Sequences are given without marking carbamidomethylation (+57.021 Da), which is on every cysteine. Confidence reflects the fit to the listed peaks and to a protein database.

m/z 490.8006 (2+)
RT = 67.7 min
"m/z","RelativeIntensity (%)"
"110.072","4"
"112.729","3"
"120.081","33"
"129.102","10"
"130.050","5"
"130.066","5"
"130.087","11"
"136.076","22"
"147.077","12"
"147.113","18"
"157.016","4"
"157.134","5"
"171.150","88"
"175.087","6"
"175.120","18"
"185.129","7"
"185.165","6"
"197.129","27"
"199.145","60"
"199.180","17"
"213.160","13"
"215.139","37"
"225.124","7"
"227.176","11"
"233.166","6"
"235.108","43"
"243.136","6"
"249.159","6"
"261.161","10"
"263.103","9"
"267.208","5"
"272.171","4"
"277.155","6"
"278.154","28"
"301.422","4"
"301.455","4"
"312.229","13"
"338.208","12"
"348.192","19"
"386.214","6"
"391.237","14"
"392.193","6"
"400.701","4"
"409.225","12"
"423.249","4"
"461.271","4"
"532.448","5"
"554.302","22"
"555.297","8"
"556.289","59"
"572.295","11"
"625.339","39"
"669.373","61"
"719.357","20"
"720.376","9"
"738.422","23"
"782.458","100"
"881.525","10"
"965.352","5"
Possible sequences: {"VVILFAYR": "almost certain, 99%"}
Mods: none
Formula: C49H77N11O10
From protein: C-reactive protein 3 isoform X1 (crp3, A0AB32TJM2)
Residues: 251-258
Precursor neutral mass: 979.587 Da
Assigned peaks: 175.120 y1, 409.225 y3, 556.289 y4, 669.373 y5, 782.458 y6, 881.525 y7, 199.145 b2, 312.229 b3, 392.193 y3-NH3, 171.150 a2, 185.165 internal VI-CO, 199.180 internal IL-CO, 213.160 internal VI, 227.176 internal IL, 233.166 internal LF-CO, 235.108 internal AY, 261.161 internal LF, 120.081 Imm-F, 136.076 Imm-Y

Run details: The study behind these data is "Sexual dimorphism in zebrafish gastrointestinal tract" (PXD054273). In terms of species, the sample is from Danio rerio. Conditions of this sample: material: gastrointestinal tract. Protease: trypsin. Run on Q Exactive HF, fragmented with HCD.